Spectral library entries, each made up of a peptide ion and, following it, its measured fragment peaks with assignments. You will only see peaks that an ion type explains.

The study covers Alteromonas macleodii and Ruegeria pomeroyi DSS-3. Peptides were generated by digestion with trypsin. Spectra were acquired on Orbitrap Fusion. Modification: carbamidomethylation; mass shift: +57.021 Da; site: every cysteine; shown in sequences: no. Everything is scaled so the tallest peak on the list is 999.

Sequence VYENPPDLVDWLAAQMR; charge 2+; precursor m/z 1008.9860
175.118;232 [y1] 185.128;64 [int. LA] 213.087;123 [int. PD]
226.082;51 [int. EN-18] 235.144;503 [a2] 244.093;86 [int. EN]
263.138;404 [b2] 293.112;86 [int. YE] 306.156;55 [y2]
310.139;184 [int. PPD] 326.171;89 [int. PDL] 392.181;87 [b3]
407.155;72 [int. YEN] 505.256;104 [y4] 522.289;101 [int. PPDLV]
576.289;275 [y5] 637.316;92 [int. PPDLVD] 689.376;117 [y6]
747.380;72 [y13-18^2] 756.387;999 [y13^2] 875.458;374 [y7]
990.479;314 [y8] 1089.544;278 [y9] 1202.630;271 [y10]
1414.720;569 [y12] 1511.759;505 [y13]
Estimated confidence: 0.90

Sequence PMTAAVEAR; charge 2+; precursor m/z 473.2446
155.081;14 [int. TA-18] 158.092;37 [y1-17] 171.113;17 [int. AV]
173.092;41 [int. TA] 175.119;151 [y1] 201.106;627 [a2]
205.101;17 [int. MT-28] 215.084;14 [int. MT-18] 229.100;265 [b2]
229.128;36 [y2-17] 233.095;30 [int. MT] 242.150;16 [int. AAV]
244.129;56 [int. TAA] 246.156;355 [y2] 286.122;43 [int. MTA-18]
300.156;17 [int. AVE] 304.132;13 [int. MTA] 312.137;46 [b3-18]
330.147;90 [b3] 343.197;29 [int. TAAV] 358.171;34 [y3-17]
371.194;13 [int. AAVE] 383.174;29 [b4-18] 401.183;21 [b4]
415.714;33 [y8-18^2] 457.241;22 [y4-17] 464.240;52 [precursor-18^2]
545.304;227 [y5] 616.341;316 [y6] 699.377;30 [y7-18]
700.365;27 [y7-17] 717.388;999 [y7] 830.418;88 [y8-18]
848.429;439 [y8]
Estimated confidence: 0.99